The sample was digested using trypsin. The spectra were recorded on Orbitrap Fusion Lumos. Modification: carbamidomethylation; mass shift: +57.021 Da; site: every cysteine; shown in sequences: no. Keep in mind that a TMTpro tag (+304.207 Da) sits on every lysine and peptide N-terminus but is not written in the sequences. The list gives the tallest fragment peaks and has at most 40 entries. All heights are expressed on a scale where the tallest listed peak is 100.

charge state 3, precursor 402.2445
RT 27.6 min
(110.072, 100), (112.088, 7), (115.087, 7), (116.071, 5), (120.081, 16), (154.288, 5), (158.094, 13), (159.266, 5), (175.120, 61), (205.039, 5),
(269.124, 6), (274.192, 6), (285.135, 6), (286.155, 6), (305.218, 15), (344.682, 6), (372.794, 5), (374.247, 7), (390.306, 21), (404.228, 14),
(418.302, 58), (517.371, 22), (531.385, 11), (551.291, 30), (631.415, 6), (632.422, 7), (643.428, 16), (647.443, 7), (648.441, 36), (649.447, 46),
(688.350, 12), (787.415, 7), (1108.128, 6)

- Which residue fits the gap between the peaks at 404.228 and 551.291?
  The gap comes to 147.063. The residue that fits is phenylalanine (F), residue mass 147.068.

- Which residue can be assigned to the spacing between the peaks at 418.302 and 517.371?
  A difference of 99.069 is observed; it matches valine (V), residue mass 99.068.

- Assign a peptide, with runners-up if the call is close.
  LVHFTQR
ID confidence: high

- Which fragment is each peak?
  110.072 imm(H), 112.088 imm(R-NH3), 120.081 imm(F), 158.094 y1-NH3, 175.120 y1, 285.135 int. HF, 286.155 y2-NH3, 305.218 tag ion, 344.682 y5++, 390.306 a1, 404.228 y3, 418.302 b1, 517.371 b2, 551.291 y4, 688.350 y5, 787.415 y6

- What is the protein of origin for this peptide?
  Teneurin-2 (Tenm2, Q9WTS5), residues 2412 to 2418.

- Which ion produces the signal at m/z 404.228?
  m/z 404.228 is labelled y3, which refers to the last 3 residues (TQR), charge 1+.

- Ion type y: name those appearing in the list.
  y1, y3, y4, y5 and y6.